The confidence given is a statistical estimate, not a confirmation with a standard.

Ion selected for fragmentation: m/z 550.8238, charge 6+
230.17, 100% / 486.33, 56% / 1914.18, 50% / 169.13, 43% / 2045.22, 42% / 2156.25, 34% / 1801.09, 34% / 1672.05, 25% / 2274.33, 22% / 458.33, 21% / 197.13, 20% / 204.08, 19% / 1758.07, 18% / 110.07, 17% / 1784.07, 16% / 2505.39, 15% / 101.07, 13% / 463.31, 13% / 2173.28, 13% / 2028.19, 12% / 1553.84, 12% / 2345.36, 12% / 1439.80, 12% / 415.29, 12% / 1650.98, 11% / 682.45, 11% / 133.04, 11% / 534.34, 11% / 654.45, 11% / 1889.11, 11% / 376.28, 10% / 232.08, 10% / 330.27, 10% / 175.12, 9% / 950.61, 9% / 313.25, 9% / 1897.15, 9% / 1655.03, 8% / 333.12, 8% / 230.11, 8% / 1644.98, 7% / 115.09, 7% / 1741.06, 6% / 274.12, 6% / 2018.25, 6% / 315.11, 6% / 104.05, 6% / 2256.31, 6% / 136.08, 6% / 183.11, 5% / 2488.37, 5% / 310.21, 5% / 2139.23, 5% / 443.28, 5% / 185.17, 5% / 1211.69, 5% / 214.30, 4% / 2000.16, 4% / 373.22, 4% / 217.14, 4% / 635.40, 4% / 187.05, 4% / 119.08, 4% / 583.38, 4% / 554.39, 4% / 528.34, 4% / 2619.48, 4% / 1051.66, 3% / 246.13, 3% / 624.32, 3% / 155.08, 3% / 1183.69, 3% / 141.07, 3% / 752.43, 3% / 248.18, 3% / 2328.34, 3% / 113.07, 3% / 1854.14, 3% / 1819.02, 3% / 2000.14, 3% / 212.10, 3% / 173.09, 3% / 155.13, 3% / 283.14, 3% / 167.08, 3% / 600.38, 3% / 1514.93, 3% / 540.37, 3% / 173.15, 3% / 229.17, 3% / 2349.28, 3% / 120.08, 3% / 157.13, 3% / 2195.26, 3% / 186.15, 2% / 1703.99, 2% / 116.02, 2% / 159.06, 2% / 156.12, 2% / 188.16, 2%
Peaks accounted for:
  175.12 y1+ +R
  373.22 y3+ +PT
  1672.05 y10+
  1801.09 y11+ +E
  1914.18 y12+ +L
  2045.22 y13+ +M
  2173.28 y14+ +Q
  2274.33 y15+ +T
  2345.36 y16+ +A
  2505.39 y17+ +C(cam)
  486.33 b3+ +AGK(tmt)
  583.38 b4+ +P
  682.45 b5+ +V
  1655.03 y10-NH3+
  1784.07 y11-NH3+
  1897.15 y12-NH3+
  2028.19 y13-NH3+
  2156.25 y14-NH3+
  2256.31 y15-H2O+
  2328.34 y16-NH3+
  2488.37 y17-NH3+
  101.07 a2+
  458.33 a3+
  654.45 a5+
  155.08 internal AT-H2O
  169.13 internal PV-CO
  173.09 internal AT
  197.13 internal PV
  204.08 internal C(cam)A-CO
  212.10 internal TQ-H2O
  230.11 internal TQ
  232.08 internal C(cam)A
  246.13 internal IC(cam)-CO
  274.12 internal IC(cam)
  310.21 internal PVI
  315.11 internal C(cam)AT-H2O
  333.12 internal C(cam)AT
  415.29 internal GK(tmt)
  554.39 internal K(tmt)PV
  104.05 immonium M
  133.04 immonium C(cam)
  230.17 tag ion
Putative peptide: AGK(tmt)PVIC(cam)ATQMLESMIK(tmt)K(tmt)PRPTR
Conf.: very high, 99%
Chemical formula: C136[13C]12H258N37[15N]3O37S3; Monoisotopic mass: 3298.9012 Da; Precursor mass error: -0.6 ppm; Intensity explained: 69%; Cleavages seen: 13 of 22; Species: Homo sapiens; Measured neutral mass: 3298.899 Da

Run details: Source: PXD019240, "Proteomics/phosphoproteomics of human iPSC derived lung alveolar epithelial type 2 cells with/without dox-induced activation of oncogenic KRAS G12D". Material from Homo sapiens was analysed. Experimental condition: strain: iPSC line with NKX2-1 GFP and SFTPC tdTomato reporters; material: iPSC-derived alveolar epithelial type 2 cells; genotype: doxycycline-inducible KRAS G12D in AAVS1; extract: whole proteome; tmt mix: doxycycline vs vehicle. The proteins were cleaved with trypsin. The mass spectrometer was Q Exactive HF-X. The software merged each recognised isotope cluster into one peak at charge 1.